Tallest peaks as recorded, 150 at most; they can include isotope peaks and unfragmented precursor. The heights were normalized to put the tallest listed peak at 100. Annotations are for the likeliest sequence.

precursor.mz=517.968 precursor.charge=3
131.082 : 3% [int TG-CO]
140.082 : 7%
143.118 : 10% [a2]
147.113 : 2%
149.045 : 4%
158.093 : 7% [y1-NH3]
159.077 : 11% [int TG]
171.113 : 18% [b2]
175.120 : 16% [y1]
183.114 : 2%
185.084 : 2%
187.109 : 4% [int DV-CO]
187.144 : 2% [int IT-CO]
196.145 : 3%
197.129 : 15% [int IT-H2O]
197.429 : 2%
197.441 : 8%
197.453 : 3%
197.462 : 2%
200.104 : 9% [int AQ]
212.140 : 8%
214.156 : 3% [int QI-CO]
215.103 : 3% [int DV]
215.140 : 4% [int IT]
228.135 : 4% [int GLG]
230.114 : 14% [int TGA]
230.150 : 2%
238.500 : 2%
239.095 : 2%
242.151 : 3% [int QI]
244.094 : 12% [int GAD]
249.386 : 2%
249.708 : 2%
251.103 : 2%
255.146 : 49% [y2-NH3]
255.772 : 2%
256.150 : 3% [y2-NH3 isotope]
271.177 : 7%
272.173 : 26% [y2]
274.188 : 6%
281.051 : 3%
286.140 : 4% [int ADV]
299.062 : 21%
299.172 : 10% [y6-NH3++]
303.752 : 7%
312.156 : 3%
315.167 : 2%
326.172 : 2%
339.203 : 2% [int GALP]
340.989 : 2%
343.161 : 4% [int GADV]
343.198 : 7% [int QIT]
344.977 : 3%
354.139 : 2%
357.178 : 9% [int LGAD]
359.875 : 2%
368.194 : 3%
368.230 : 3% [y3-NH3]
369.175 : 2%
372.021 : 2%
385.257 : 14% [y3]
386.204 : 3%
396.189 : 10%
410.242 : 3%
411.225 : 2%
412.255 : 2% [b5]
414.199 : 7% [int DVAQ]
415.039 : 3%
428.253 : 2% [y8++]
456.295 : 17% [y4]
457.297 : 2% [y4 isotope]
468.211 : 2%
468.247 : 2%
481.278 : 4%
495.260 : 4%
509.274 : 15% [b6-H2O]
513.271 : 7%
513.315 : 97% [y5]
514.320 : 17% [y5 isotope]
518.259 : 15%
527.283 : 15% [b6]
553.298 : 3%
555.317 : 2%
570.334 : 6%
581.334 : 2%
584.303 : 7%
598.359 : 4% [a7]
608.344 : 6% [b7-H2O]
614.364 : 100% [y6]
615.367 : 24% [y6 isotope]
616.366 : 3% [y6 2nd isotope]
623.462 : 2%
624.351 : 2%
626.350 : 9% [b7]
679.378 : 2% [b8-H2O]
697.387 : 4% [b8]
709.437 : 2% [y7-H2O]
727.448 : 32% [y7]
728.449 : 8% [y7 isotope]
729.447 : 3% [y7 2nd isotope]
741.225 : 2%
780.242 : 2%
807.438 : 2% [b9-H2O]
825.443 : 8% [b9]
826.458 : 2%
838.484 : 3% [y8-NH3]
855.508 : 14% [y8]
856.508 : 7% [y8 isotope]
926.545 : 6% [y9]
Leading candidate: LGLGADVAQITGALPR
Assignment confidence: confident
Modified residues: none
Molecular formula: C68H118N20O21
Cleavages seen: 12 of 15
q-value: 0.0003
Precursor neutral mass: 1550.882 Da
Residues the ladder does not order: L1-G2, L3-A5

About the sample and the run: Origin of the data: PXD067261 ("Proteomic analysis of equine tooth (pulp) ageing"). Sample source (organism): Equus caballus. Experimental condition: material: dental pulp of cheek tooth; extract: guanidine hydrochloride extract. Proteolysis was carried out with trypsin. The peptides were measured on Q Exactive HF.